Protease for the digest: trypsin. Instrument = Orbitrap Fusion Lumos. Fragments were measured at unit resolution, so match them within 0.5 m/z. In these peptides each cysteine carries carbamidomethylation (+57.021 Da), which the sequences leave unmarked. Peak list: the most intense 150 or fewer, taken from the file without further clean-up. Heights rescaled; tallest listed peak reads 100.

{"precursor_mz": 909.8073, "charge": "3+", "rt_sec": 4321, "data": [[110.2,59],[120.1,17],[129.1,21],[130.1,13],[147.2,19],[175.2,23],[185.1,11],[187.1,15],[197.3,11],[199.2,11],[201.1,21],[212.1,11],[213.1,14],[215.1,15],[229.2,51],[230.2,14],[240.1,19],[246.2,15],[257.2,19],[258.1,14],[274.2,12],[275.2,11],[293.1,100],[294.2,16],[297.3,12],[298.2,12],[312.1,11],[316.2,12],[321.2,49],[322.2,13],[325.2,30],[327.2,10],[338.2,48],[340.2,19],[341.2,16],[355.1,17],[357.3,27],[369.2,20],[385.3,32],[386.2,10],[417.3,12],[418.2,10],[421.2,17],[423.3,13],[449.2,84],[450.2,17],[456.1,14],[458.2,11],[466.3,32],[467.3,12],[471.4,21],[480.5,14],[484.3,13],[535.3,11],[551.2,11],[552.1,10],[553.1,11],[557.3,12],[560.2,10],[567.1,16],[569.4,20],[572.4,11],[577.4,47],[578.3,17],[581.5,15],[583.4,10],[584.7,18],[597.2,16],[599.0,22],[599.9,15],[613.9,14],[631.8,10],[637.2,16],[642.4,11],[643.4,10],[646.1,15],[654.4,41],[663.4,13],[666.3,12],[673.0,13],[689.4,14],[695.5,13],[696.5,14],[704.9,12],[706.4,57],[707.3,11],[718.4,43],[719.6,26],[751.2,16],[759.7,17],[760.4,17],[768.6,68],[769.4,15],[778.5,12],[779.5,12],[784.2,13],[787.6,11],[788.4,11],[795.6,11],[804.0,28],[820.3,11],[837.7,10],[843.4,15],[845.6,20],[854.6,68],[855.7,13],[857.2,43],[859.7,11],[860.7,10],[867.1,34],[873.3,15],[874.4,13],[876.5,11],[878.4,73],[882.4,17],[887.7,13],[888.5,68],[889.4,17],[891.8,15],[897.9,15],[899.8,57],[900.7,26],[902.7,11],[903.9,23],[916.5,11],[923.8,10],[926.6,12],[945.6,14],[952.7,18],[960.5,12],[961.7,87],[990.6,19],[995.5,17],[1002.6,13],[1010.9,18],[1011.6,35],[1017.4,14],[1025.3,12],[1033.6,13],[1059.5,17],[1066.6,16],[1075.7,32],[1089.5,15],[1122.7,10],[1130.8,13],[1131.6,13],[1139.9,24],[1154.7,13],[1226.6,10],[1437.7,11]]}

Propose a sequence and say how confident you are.
- (carb)-MFQQEVTITAPNGLHTRPAAQFVK (85%)

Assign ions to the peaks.
* 110.2 = imm(H)
* 120.1 = imm(F)
* 147.2 = y1
* 246.2 = y2
* 560.2 = b4-H2O
* 663.4 = y6
* 760.4 = y7
* 768.6 = y14++
* 787.6 = b14++
* 804.0 = y15++
* 854.6 = y16++
* 916.5 = y8
* 961.7 = y18++
* 1075.7 = y20++
* 1139.9 = y21++
* 1154.7 = y10

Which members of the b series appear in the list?
b14.